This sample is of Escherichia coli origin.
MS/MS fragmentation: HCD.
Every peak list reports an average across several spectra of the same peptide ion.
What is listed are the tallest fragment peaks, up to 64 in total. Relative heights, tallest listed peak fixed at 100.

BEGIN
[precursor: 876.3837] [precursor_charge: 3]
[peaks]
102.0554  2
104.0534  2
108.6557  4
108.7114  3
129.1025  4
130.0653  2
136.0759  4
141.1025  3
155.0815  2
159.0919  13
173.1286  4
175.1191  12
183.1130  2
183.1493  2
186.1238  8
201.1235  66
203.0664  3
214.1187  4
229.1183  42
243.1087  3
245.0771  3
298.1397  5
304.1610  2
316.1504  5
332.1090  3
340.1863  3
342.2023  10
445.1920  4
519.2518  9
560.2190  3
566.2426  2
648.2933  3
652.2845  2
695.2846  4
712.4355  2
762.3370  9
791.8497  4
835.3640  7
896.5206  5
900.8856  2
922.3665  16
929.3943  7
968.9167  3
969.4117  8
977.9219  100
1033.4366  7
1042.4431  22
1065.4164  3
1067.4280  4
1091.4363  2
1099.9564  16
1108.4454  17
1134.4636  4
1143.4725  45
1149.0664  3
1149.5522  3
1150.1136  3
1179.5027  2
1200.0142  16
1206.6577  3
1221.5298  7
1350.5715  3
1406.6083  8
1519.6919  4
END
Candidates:
1. DILSDEPGMSPLEIWC(+57.02)NESQER with a sodium ion in place of a proton (+21.982 Da) (unlocalised): 99%
What each peak is: 175.1191 [y1], 304.1610 [y2], 519.2518 [y4], 648.2933 [y5], 762.3370 [y6], 922.3665 [y7], 1108.4454 [y8], 1221.5298 [y9], 1350.5715 [y10], 1042.4431 [y17++], 1099.9564 [y18++], 1143.4725 [y19++], 1200.0142 [y20++], 229.1183 [b2], 342.2023 [b3], 695.2846 [b6], 1067.4280 [b10], 1406.6083 [b13], 1519.6919 [b14], 1033.4366 [y17-H2O++], 1134.4636 [y19-H2O++], 201.1235 [a2], 155.0815 [int. PG], 203.0664 [int. SD], 298.1397 [int. LSD-H2O], 316.1504 [int. LSD], 340.1863 [int. PLE], 102.0554 [imm(E)], 104.0534 [imm(M)], 159.0919 [imm(W)]